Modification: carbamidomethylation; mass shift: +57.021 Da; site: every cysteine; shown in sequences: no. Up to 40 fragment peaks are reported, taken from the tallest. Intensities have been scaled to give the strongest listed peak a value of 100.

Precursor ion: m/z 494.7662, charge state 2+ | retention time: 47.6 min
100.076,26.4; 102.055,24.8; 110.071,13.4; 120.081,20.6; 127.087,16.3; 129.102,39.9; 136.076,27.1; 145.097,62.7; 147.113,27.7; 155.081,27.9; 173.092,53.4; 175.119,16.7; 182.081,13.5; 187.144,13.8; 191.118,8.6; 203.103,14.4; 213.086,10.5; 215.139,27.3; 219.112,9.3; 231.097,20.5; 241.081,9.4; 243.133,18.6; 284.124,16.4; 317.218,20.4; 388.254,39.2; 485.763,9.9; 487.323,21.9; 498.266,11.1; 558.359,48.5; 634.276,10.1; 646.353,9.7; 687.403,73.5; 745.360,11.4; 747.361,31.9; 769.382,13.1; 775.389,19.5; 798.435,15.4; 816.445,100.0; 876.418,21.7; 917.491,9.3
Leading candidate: ATEEAVAGLK
Assignment confidence: 99%
Modified residues: none
Calculated mass: 987.5237 Da
Error: -5.9 ppm
Share of listed intensity explained: 65%
Peaks accounted for: 147.113 -> y1; 317.218 -> y3; 388.254 -> y4; 487.323 -> y5; 558.359 -> y6; 687.403 -> y7; 816.445 -> y8; 917.491 -> y9; 173.092 -> b2; 129.102 -> y1-H2O; 798.435 -> y8-H2O; 155.081 -> b2-H2O; 284.124 -> b3-H2O; 145.097 -> a2; 485.763 -> precursor-H2O²⁺; 203.103 -> internal TE-CO; 213.086 -> internal TE-H2O; 231.097 -> internal TE; 102.055 -> imm E

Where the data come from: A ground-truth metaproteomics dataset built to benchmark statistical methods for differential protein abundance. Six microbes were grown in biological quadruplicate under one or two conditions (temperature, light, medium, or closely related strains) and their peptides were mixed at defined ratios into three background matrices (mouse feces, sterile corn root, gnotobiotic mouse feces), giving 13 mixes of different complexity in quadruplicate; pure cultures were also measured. Peptides were produced with trypsin as the protease. Instrument = Orbitrap Exploris 480; fragmentation = HCD.